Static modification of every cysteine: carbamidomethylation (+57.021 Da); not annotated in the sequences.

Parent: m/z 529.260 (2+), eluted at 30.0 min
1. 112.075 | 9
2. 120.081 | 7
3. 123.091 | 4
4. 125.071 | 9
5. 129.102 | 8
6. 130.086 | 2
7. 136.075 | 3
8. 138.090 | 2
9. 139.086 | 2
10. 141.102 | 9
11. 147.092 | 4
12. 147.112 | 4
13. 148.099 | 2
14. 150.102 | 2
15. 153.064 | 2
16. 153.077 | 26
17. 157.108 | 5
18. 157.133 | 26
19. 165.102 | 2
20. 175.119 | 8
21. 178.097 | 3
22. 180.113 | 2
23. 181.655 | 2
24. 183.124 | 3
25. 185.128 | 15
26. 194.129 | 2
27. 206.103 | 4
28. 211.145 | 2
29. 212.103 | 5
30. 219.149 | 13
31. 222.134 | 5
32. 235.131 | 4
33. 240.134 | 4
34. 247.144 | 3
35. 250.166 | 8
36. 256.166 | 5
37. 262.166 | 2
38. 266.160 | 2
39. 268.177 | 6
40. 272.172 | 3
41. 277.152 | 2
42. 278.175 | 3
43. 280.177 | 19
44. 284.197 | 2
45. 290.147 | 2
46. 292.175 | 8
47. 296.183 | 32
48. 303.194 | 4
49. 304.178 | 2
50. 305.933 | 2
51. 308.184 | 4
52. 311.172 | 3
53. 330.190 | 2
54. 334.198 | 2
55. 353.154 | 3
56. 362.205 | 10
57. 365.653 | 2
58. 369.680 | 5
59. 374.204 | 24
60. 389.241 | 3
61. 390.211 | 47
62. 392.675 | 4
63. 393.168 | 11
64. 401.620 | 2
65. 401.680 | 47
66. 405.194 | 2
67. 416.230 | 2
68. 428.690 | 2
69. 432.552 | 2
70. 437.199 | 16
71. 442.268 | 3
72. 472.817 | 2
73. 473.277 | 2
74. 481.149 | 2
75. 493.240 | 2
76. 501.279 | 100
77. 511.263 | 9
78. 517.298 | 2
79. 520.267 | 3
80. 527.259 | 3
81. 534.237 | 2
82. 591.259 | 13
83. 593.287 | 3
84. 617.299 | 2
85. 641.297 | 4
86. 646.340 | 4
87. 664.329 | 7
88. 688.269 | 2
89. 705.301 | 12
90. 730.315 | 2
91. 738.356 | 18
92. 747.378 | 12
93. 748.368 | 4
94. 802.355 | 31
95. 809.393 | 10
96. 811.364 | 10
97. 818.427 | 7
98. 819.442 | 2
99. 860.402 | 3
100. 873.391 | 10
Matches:
1. AIAPNGPM(+15.99)DR: high
PTMs: oxidation on M8 | Molecular formula: C43H72N14O15S | Matched intensity: 32% | Bonds covered: 7 of 9 | Species: Mycobacterium tuberculosis | Precursor neutral mass: 1056.505 Da
Peak annotations: 157.108 y1-H2O; 157.133 a2; 175.119 y1; 185.128 b2; 256.166 b3; 290.147 y2; 353.154 y6++; 369.680 y7-CH4SO++; 392.675 y7-H2O++; 393.168 y7-NH3++; 401.680 y7++; 428.690 y8-NH3++; 437.199 y8++; 527.259 y5-CH4SO; 534.237 y4; 591.259 y5; 688.269 y6-NH3; 705.301 y6; 738.356 y7-CH4SO; 802.355 y7; 809.393 y8-CH4SO; 873.391 y8

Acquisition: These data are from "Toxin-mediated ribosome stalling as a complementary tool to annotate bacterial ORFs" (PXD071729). organism=Mycobacterium tuberculosis H37Rv. Enzyme used for proteolysis: trypsin. The mass spectrometer was Orbitrap Eclipse.